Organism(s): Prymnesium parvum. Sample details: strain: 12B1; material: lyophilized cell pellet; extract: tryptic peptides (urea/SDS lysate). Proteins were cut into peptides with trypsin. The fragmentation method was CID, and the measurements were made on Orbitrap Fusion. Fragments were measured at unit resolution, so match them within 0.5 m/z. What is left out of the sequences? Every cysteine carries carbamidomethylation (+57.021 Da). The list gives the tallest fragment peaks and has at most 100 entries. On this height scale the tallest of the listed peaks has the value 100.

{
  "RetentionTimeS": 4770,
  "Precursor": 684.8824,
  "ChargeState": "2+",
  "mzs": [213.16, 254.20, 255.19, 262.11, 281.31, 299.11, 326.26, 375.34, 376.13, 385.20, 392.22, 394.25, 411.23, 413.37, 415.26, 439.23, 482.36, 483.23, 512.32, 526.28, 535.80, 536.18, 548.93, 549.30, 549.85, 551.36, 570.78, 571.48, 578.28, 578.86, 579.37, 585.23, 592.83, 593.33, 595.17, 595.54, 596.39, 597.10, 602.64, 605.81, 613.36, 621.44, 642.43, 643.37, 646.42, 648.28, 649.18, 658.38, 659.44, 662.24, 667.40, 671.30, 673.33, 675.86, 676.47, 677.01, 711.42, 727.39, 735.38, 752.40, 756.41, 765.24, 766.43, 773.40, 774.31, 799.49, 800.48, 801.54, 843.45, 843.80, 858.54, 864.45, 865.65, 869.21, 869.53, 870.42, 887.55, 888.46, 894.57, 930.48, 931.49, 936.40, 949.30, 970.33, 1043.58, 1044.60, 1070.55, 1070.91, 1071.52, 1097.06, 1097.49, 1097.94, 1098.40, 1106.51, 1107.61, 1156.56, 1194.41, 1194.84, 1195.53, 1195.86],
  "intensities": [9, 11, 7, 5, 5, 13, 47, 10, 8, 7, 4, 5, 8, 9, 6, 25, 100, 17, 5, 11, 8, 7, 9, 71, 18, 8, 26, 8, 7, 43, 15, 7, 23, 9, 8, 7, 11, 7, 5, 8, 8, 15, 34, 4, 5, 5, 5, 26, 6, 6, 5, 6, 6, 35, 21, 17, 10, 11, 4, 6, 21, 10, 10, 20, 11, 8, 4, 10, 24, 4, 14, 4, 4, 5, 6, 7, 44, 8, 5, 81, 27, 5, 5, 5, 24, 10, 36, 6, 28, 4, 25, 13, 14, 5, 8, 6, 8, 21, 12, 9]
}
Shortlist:
#1 LVLISSNCPPLR 99%
Modified residues: only the fixed ones | Molecular formula: C60H105N17O17S | Monoisotopic mass: 1367.7595 Da | Mass error: -6.8 ppm | Bonds covered: 9 of 11 | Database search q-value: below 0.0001 | From protein: Ribosomal protein eL8/eL30/eS12/Gadd45 domain-containing protein (AB1Y20_007858, A0AB34IT12) | Neutral mass: 1367.750 Da | Residues whose order the peaks leave open: L1-V2, P10-L11
Peak assignments:
y3 385.20
y4 482.36
y5 642.43
y6 756.41
y7 843.45
y8 930.48
y9 1043.58
y10 1156.56
y10(2+) 578.86
b2 213.16
b3 326.26
b4 439.23
b5 526.28
b6 613.36
b7 727.39
b8 887.55
b11 1194.84
b6-18 595.54
b8-18 869.53
b8-17 870.42
precursor-18(2+) 675.86
y4 iso1 483.23
y5 iso1 643.37
b8 iso1 888.46
y8 iso1 931.49
y9 iso1 1044.60